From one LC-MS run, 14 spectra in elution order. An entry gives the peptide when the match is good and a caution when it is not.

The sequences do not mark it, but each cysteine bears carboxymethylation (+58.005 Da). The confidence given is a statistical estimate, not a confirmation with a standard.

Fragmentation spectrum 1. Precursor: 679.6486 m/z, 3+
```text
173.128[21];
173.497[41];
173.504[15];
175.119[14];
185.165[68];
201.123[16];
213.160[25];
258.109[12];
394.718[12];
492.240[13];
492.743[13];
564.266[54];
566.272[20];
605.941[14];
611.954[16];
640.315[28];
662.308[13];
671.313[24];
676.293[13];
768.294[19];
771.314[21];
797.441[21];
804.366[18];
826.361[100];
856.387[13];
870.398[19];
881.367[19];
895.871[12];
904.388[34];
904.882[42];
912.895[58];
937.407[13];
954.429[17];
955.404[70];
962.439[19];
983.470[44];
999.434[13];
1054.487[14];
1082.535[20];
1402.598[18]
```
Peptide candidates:
* IVNNGHSFNVEFDSSQDK (90%)
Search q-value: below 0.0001
Peaks accounted for:
564.266  y5
826.361  y7
955.404  y8
1054.487  y9
1402.598  y12
912.895  y16^2
962.439  y17^2
213.160  b2
983.470  b9
492.240  b9^2
1082.535  b10
937.407  y8-H2O
904.388  y16-NH3^2
671.313  b12-NH3^2
185.165  a2
492.743  b9^2 isotope
904.882  y16-NH3^2 isotope

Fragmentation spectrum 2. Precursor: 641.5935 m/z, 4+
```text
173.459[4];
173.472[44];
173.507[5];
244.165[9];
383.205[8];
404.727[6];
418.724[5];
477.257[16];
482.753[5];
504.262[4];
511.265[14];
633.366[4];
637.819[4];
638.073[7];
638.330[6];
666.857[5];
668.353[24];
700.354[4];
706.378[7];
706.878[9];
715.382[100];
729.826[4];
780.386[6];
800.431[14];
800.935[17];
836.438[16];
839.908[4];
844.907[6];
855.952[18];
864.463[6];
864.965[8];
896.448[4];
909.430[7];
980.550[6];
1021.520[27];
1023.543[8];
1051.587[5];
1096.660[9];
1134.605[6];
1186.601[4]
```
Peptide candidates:
* VGLHFNPAQGLPGSHAHLQVTASPK (90%)
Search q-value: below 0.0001
Peaks accounted for:
244.165  y2
980.550  y9
1051.587  y10
666.857  y13^2
715.382  y14^2
477.257  y14^3
800.431  y16^2
864.463  y17^2
668.353  b6
383.205  b7^2
836.438  b8
418.724  b8^2
482.753  b9^2
1021.520  b10
511.265  b10^2
1134.605  b11
706.378  y14-H2O^2
855.952  y17-NH3^2
706.878  y14-H2O^2 isotope
800.935  y16^2 isotope
864.965  y17^2 isotope

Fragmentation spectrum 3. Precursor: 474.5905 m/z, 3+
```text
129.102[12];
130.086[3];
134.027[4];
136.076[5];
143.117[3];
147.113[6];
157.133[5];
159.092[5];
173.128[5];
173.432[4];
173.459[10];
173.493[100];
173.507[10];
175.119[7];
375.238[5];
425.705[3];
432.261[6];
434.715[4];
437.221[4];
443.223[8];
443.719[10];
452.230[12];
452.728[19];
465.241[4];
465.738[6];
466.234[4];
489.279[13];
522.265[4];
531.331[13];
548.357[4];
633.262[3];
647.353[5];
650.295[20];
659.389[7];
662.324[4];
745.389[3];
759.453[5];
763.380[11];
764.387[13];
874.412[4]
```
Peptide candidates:
* KFVGVQLCNSLR (99%)
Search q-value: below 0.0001
Peaks accounted for:
175.119  y1
489.279  y4
650.295  y5
763.380  y6
375.238  b3
432.261  b4
531.331  b5
659.389  b6
633.262  y5-NH3
874.412  y7-NH3
437.221  y7-H2O^2

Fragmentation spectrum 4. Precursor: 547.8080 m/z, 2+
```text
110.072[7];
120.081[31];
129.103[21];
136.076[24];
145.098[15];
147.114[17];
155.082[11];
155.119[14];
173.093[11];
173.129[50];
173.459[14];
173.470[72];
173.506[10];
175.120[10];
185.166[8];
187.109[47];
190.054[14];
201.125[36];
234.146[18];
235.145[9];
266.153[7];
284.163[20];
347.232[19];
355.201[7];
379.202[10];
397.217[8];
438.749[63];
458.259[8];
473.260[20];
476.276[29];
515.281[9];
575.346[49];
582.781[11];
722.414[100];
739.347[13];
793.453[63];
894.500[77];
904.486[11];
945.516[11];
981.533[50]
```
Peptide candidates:
* LSTAFVELSK (99%)
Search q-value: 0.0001
Peaks accounted for:
147.114  y1
234.146  y2
347.232  y3
476.276  y4
575.346  y5
722.414  y6
793.453  y7
894.500  y8
981.533  y9
201.125  b2
129.103  y1-H2O
438.749  y8-H2O^2
284.163  b3-H2O
355.201  b4-H2O
173.129  a2
145.098  int(TA-CO)
155.082  int(TA-H2O)
173.093  int(TA)
120.081  imm F

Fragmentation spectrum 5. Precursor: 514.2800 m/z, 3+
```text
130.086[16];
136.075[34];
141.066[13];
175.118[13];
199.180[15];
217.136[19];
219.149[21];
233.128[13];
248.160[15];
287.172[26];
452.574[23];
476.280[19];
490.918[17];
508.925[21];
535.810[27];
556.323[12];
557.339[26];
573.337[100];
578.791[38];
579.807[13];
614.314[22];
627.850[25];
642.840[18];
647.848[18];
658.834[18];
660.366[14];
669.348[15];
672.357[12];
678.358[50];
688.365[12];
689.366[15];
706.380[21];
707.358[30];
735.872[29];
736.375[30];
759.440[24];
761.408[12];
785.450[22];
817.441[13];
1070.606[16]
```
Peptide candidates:
* FVEGIYKVELDTK (80%)
* FVEGLYKVELDTK (10%)
Peaks accounted for, assuming the first:
248.160  y2
476.280  y4
647.848  y11^2
130.086  y1-NH3
688.365  y12-H2O^2
219.149  a2
136.075  imm Y

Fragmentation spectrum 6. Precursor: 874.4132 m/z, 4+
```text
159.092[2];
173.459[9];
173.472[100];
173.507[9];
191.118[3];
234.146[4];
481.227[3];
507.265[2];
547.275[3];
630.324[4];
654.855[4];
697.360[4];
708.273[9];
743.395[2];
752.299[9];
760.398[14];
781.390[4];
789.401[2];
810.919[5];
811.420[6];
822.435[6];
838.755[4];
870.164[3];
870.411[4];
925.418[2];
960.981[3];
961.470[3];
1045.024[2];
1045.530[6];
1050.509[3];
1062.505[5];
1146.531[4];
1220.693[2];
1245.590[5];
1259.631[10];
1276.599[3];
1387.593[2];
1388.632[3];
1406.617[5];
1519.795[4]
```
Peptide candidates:
* AFQFVETHGEVCPANWTPDSPTIKPHPTDSK (90%)
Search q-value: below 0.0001
Peaks accounted for:
234.146  y2
547.275  y5
781.390  y7
1519.795  y14
760.398  y14^2
507.265  y14^3
810.919  y15^2
960.981  y17^2
1045.024  y19^2
1146.531  b10
1245.590  b11
1406.617  b12
191.118  a2
870.164  prec-NH3^4
159.092  imm W
811.420  y15^2 isotope
870.411  prec-NH3^4 isotope
1045.530  y19^2 isotope

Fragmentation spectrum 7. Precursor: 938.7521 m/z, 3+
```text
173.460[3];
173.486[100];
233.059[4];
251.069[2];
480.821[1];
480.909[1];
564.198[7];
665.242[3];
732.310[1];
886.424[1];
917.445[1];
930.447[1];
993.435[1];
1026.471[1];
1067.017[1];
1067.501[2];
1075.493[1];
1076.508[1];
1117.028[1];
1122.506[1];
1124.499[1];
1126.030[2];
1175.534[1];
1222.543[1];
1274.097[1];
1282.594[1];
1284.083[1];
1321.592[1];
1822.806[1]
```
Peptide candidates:
* SSSGFTCQVTHEGTIVEKTVTPSECA (60%)
Peaks accounted for:
251.069  y2
564.198  y5
665.242  y6
1122.506  y10
930.447  y17^2
1124.499  y20^2
1075.493  b20^2
1126.030  b21^2
1282.594  b24^2
233.059  y2-H2O
1117.028  b21-H2O^2
1274.097  b24-NH3^2

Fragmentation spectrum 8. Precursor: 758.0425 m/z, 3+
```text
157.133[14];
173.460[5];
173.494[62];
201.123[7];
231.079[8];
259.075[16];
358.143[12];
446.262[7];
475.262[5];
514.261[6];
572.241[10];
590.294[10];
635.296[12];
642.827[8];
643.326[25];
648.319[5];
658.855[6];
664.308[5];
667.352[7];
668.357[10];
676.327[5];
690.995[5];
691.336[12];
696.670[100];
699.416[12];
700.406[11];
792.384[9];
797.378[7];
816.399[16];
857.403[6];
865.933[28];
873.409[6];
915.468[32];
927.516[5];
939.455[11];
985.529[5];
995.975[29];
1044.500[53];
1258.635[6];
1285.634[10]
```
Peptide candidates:
* ALPCVVDVRDEQQISDAVEK (90%)
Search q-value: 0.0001
Peaks accounted for:
446.262  y4
648.319  y6
816.399  y14^2
865.933  y15^2
915.468  y16^2
995.975  y17^2
1044.500  y18^2
696.670  y18^3
157.133  a2
358.143  int(PCV)
572.241  int(PCVVD)

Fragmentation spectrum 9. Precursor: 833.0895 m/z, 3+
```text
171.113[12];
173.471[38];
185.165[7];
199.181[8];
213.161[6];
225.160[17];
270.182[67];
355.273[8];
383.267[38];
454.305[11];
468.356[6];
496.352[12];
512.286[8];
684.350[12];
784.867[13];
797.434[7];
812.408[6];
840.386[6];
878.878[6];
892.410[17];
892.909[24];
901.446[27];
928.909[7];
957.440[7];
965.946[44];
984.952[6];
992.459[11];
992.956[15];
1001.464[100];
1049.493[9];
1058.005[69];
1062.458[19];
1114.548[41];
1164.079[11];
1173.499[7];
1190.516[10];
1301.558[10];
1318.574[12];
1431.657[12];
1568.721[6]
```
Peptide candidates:
* GLVLIAFSQHLQQCPYEEHVK (99%)
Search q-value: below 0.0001
Peaks accounted for:
512.286  y4
901.446  y7
1062.458  y8
1190.516  y9
1318.574  y10
1431.657  y11
1568.721  y12
784.867  y12^2
892.410  y14^2
965.946  y15^2
1001.464  y16^2
1114.548  y18^2
1164.079  y19^2
171.113  b2
270.182  b3
383.267  b4
496.352  b5
1173.499  y9-NH3
1301.558  y10-NH3
840.386  y13-NH3^2
957.440  y15-NH3^2
992.459  y16-H2O^2
992.956  y16-NH3^2
355.273  a4
468.356  a5
185.165  int(LV-CO)
213.161  int(LV)
892.909  y14^2 isotope

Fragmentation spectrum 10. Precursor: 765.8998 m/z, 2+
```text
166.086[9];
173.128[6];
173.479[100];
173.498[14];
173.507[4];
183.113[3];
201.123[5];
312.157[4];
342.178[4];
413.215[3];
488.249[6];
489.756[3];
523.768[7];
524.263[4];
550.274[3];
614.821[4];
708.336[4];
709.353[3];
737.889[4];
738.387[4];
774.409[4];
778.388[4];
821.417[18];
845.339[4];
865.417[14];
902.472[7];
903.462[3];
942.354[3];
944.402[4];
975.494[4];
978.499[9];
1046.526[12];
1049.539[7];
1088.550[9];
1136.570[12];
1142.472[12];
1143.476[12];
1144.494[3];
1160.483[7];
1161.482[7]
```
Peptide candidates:
* VTEIWQELTQQR (90%)
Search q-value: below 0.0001
Peaks accounted for:
774.409  y6
902.472  y7
1088.550  y8
201.123  b2
183.113  b2-H2O
312.157  b3-H2O
173.128  a2

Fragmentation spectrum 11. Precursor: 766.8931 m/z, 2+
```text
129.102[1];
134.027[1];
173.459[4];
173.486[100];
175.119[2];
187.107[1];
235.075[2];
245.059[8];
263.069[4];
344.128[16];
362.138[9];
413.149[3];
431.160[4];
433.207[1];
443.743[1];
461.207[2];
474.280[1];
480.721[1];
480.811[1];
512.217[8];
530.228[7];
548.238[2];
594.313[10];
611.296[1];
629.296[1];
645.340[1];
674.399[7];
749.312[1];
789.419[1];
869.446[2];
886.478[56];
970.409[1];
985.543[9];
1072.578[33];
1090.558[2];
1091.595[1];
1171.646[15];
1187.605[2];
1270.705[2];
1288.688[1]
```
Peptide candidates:
* CTVVSVPDSLLWR (99%)
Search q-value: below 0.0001
Peaks accounted for:
175.119  y1
474.280  y3
674.399  y5
789.419  y6
886.478  y7
443.743  y7^2
985.543  y8
1072.578  y9
1171.646  y10
1270.705  y11
263.069  b2
362.138  b3
461.207  b4
548.238  b5
869.446  y7-NH3
245.059  b2-H2O
344.128  b3-H2O
530.228  b5-H2O
629.296  b6-H2O
134.027  a1
235.075  a2
187.107  int(VS)

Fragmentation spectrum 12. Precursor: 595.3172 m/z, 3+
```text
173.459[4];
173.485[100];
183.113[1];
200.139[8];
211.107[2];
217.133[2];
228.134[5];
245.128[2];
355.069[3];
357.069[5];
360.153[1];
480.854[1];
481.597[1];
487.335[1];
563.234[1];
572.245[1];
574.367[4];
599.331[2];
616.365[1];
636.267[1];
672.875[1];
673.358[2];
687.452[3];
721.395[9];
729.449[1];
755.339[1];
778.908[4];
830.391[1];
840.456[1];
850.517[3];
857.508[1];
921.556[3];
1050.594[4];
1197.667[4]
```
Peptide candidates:
* NLDPFFEAYISALRK (99%)
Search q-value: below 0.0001
Peaks accounted for:
487.335  y4
574.367  y5
687.452  y6
850.517  y7
921.556  y8
1050.594  y9
1197.667  y10
599.331  y10^2
672.875  y11^2
721.395  y12^2
778.908  y13^2
228.134  b2
211.107  b2-NH3
200.139  a2
360.153  int(DPF)
755.339  int(PFFEAY)

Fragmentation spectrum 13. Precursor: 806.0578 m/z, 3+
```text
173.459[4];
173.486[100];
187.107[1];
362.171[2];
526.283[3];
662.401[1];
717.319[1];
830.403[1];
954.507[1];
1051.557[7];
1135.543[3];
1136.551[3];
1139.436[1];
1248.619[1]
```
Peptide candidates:
* VFIMDNCEELIPEYLNFIR (60%)
Peaks accounted for:
662.401  y5
954.507  y7
1051.557  y8
526.283  y8^2
1139.436  b9
Likely also present: DVFLGTFLYEYSR, charge 2, m/z 805.40; its peaks: b3 362.171, y5 717.319, y6 830.403, y9 1135.543

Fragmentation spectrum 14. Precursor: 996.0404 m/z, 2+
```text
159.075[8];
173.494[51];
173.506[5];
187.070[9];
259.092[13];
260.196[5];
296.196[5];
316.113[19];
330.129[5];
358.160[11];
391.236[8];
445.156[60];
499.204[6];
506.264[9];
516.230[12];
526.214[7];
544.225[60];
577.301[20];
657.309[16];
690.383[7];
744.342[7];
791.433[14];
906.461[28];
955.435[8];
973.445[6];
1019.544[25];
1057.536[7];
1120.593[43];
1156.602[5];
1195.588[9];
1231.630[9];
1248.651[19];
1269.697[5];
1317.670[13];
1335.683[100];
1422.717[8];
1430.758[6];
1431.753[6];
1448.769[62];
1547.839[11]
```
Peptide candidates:
* ITVVGVGAVGMACAISILMK (60%)
Peaks accounted for:
391.236  y3
1195.588  y11
1422.717  y14
296.196  b3-H2O

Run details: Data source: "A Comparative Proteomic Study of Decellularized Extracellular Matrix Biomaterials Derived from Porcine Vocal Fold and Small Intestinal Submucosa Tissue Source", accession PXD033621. Taxonomy: Sus scrofa. Vocal fold dECM made by NaCl lysis, nuclease and isopropanol washes, then cryomilling. Lysates run as a single stacking gel band, reduced with DTT, alkylated with iodoacetic acid, trypsin digested. Nano-LC C18 3 h gradient, Orbitrap Fusion, HCD top speed. Sample details: material: vocal fold; treatment: native (not decellularized). The proteins had been digested by trypsin. The instrument in this experiment was Orbitrap Fusion.